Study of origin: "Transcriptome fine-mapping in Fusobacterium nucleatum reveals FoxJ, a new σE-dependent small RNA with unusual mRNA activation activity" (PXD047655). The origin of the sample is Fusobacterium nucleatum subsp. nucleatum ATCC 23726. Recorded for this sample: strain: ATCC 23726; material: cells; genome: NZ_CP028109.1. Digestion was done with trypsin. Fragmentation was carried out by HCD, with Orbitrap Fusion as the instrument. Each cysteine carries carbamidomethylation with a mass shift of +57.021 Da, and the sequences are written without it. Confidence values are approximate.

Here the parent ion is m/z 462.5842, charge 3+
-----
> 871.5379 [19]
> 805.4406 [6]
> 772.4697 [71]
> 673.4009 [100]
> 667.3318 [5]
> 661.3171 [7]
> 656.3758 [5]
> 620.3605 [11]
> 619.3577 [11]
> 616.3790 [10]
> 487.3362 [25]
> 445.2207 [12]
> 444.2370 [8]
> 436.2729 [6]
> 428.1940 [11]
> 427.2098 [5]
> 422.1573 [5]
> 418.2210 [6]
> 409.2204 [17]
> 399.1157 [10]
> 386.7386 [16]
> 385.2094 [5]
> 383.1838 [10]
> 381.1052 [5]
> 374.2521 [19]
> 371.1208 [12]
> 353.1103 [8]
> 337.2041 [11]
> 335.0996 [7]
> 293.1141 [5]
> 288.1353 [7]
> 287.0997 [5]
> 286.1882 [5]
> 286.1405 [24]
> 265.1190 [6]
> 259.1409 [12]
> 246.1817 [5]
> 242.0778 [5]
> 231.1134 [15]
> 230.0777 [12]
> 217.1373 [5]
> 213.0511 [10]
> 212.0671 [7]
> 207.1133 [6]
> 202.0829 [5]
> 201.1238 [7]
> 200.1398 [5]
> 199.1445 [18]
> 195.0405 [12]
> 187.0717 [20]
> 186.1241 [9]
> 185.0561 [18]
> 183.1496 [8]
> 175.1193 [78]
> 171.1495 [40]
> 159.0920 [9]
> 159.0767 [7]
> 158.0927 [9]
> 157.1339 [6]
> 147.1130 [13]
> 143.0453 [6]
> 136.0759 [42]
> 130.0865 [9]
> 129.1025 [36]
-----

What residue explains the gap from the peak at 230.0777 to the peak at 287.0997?
They sit 57.0220 apart, and that matches glycine (G) (residue mass 57.0215).

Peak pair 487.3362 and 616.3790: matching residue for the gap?
Taking the difference yields 129.0428, in agreement with glutamate (E), residue mass 129.0426.

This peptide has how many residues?
Residues: 13.

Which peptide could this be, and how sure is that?
DNGEVVVGEIAKR (confidence 99%)

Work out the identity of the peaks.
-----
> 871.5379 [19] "y8"
> 805.4406 [6] "unknown"
> 772.4697 [71] "y7"
> 673.4009 [100] "y6"
> 667.3318 [5] "unknown"
> 661.3171 [7] "unknown"
> 656.3758 [5] "y6-NH3"
> 620.3605 [11] "unknown"
> 619.3577 [11] "unknown"
> 616.3790 [10] "y5"
> 487.3362 [25] "y4"
> 445.2207 [12] "unknown"
> 444.2370 [8] "unknown"
> 436.2729 [6] "y8^2+"
> 428.1940 [11] "unknown"
> 427.2098 [5] "unknown"
> 422.1573 [5] "unknown"
> 418.2210 [6] "unknown"
> 409.2204 [17] "unknown"
> 399.1157 [10] "b4-NH3"
> 386.7386 [16] "y7^2+"
> 385.2094 [5] "internal GEVV"
> 383.1838 [10] "unknown"
> 381.1052 [5] "unknown"
> 374.2521 [19] "y3"
> 371.1208 [12] "unknown"
> 353.1103 [8] "unknown"
> 337.2041 [11] "y6^2+"
> 335.0996 [7] "unknown"
> 293.1141 [5] "unknown"
> 288.1353 [7] "unknown"
> 287.0997 [5] "b3"
> 286.1882 [5] "y2-NH3"
> 286.1405 [24] "internal GEV"
> 265.1190 [6] "unknown"
> 259.1409 [12] "unknown"
> 246.1817 [5] "unknown"
> 242.0778 [5] "unknown"
> 231.1134 [15] "unknown"
> 230.0777 [12] "b2"
> 217.1373 [5] "unknown"
> 213.0511 [10] "b2-NH3"
> 212.0671 [7] "b2-H2O"
> 207.1133 [6] "unknown"
> 202.0829 [5] "a2"
> 201.1238 [7] "unknown"
> 200.1398 [5] "internal AK"
> 199.1445 [18] "internal VV"
> 195.0405 [12] "unknown"
> 187.0717 [20] "internal GE"
> 186.1241 [9] "unknown"
> 185.0561 [18] "unknown"
> 183.1496 [8] "unknown"
> 175.1193 [78] "y1"
> 171.1495 [40] "internal VV-CO"
> 159.0920 [9] "unknown"
> 159.0767 [7] "internal GE-CO"
> 158.0927 [9] "y1-NH3"
> 157.1339 [6] "unknown"
> 147.1130 [13] "unknown"
> 143.0453 [6] "unknown"
> 136.0759 [42] "unknown"
> 130.0865 [9] "unknown"
> 129.1025 [36] "unknown"
-----